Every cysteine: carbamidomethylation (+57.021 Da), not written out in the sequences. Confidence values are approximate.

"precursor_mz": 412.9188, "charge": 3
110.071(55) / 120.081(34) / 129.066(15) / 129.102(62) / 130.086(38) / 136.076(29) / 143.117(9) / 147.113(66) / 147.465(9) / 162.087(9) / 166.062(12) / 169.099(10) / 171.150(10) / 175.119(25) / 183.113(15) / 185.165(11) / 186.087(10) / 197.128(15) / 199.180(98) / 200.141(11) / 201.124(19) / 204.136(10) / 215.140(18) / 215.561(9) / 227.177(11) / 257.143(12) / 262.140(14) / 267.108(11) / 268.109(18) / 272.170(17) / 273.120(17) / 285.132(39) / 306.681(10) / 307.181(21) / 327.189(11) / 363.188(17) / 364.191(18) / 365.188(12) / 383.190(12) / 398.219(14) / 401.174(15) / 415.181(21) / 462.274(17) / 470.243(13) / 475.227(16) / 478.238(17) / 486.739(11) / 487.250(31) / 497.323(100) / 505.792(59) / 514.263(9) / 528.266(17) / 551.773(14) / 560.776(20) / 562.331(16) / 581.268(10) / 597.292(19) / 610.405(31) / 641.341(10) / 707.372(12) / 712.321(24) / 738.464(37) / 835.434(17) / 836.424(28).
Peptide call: IISGQQLPKPR
Estimated confidence: 0.99
Next best: -
Modified residues: none
Molecular formula: C55H97N17O15
Precursor mass error: -0.4 ppm
Share of listed intensity explained: 30%
Backbone bonds with an ion: 8 of 10
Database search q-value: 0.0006
Observed mass: 1235.735 Da
Order taken from the database: G4-Q5, P8-K9
Fragment matches:
| m/z | ion |
|---|---|
| 175.12 | y1 |
| 199.18 | a2 |
| 227.18 | b2 |
| 272.17 | y2 |
| 273.12 | int SGQ |
| 462.27 | y8^2 |
| 497.32 | y4 |
| 505.79 | y9^2 |
| 562.33 | y10^2 |
| 610.41 | y5 |
| 738.46 | y6 |

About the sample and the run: Organisms in this study: Homo sapiens and Mus musculus. Recorded for this sample: strain: C57BL/6; material: cerebellum; genotype: Sacs knockout; extract: whole tissue lysate (8 M urea); method: Orbitrap Exploris 480. The digesting enzyme was trypsin. Fragmentation: HCD.